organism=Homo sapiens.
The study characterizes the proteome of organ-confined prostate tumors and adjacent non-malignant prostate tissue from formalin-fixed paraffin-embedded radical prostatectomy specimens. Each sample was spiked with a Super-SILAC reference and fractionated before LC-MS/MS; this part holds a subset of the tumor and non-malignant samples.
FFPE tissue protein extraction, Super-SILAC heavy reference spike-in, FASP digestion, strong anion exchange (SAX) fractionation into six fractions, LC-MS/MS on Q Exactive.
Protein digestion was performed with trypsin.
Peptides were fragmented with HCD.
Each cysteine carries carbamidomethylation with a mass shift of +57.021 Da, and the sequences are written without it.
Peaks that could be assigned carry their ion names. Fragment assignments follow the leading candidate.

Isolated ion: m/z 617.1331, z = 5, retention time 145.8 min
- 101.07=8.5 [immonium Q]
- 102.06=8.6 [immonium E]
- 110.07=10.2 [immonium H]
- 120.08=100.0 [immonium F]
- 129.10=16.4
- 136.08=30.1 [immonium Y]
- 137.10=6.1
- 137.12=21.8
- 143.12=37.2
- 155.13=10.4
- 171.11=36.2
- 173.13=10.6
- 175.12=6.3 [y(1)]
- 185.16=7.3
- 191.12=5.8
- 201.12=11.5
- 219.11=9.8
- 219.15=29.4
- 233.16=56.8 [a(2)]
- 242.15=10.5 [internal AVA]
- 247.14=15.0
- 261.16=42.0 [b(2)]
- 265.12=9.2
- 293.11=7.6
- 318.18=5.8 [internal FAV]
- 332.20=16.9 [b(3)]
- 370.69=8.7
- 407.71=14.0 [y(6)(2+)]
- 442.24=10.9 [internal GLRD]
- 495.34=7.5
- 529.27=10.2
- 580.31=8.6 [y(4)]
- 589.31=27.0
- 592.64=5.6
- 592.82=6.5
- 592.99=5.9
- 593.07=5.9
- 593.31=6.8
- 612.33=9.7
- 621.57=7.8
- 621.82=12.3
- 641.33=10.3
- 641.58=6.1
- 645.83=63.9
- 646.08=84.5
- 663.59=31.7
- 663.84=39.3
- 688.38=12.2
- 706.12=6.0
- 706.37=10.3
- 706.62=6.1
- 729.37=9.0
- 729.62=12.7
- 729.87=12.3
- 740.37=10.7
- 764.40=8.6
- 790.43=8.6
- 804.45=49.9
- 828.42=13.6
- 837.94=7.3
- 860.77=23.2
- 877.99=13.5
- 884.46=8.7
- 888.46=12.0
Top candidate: LFAVAPNQNLKEQGLRDIASTPHELYR isolated at M+1 [50%]
Neutral mass: 3080.629 Da (M+1 peak)